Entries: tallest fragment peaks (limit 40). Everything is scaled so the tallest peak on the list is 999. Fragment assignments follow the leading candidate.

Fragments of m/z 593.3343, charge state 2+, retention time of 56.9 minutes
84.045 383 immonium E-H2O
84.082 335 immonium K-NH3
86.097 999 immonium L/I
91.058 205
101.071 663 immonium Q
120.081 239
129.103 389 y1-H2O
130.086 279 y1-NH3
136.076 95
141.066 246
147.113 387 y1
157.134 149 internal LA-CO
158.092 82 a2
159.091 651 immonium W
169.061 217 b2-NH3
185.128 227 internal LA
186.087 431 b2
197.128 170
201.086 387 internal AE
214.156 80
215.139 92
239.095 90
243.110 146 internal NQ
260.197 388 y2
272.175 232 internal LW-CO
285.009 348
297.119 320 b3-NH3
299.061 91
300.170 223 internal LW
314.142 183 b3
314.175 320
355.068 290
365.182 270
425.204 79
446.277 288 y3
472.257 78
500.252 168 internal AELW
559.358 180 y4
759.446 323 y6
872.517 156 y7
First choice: ANQLAELWLK
Confidence in the match: high
Modified residues: none; Molecular formula: C55H88N14O15; Monoisotopic mass: 1184.6554 Da; Precursor mass error: -1.1 ppm; Bonds covered: 7 of 9; Source protein: Myoferlin (MYOF, Q9NZM1); Protein's organism: Homo sapiens; Specificity: one end was not made by the enzyme; Stretches of unproven order: A1-N2, A5-E6

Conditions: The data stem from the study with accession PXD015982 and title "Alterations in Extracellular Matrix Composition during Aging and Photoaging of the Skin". Species: Homo sapiens. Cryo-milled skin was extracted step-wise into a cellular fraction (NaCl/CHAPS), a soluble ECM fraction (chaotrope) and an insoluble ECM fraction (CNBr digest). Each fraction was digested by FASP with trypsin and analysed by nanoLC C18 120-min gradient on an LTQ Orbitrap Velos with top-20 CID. The sample: material: skin, hip; extract: cellular fraction (NaCl/CHAPS). Protease: trypsin. MS/MS acquired on LTQ Orbitrap Velos.